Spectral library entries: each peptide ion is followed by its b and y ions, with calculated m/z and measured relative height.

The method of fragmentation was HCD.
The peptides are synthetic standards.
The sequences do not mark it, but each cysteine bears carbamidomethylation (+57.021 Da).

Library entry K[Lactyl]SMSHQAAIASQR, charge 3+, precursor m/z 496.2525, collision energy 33
    peak 175.119 / 26 = y1
    peak 287.669 / 2 = y5²⁺
    peak 288.155 / 12 = b2
    peak 303.178 / 5 = y2
    peak 322.147 / 6 = b5²⁺
    peak 386.176 / 53 = b6²⁺
    peak 390.210 / 29 = y3
    peak 419.196 / 6 = b3
    peak 421.695 / 35 = b7²⁺
    peak 457.213 / 8 = b8²⁺
    peak 461.247 / 100 = y4
    peak 491.265 / 21 = y9²⁺
    peak 506.228 / 4 = b4
    peak 534.781 / 13 = y10²⁺
    peak 549.274 / 5 = b10²⁺
    peak 574.331 / 61 = y5
    peak 592.790 / 2 = b11²⁺
    peak 600.301 / 9 = y11²⁺
    peak 643.287 / 21 = b5
    peak 643.817 / 33 = y12²⁺
    peak 645.368 / 69 = y6
    peak 716.405 / 89 = y7
    peak 771.345 / 5 = b6
    peak 842.383 / 10 = b7
    peak 844.464 / 44 = y8
    peak 913.420 / 21 = b8
    peak 981.522 / 5 = y9
    peak 1026.504 / 2 = b9
    peak 1068.554 / 5 = y10

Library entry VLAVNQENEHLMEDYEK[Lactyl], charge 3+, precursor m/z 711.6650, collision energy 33
    peak 110.071 / 22 = y1²⁺
    peak 213.160 / 100 = b2
    peak 284.197 / 43 = b3
    peak 754.814 / 14 = y11²⁺
    peak 755.309 / 15 = y5
    peak 875.865 / 60 = y13²⁺
    peak 925.399 / 27 = y14²⁺
    peak 960.918 / 53 = y15²⁺
    peak 1379.578 / 21 = y10
    peak 1508.621 / 23 = y11

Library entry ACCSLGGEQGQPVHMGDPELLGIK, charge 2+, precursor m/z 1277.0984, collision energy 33
    peak 147.113 / 15 = y1
    peak 232.075 / 15 = b2
    peak 317.218 / 42 = y3
    peak 430.302 / 41 = y4
    peak 479.138 / 14 = b4
    peak 543.386 / 16 = y5
    peak 769.482 / 100 = y7
    peak 941.530 / 17 = y9
    peak 1072.571 / 15 = y10
    peak 1405.751 / 34 = y13
    peak 1784.715 / 23 = b17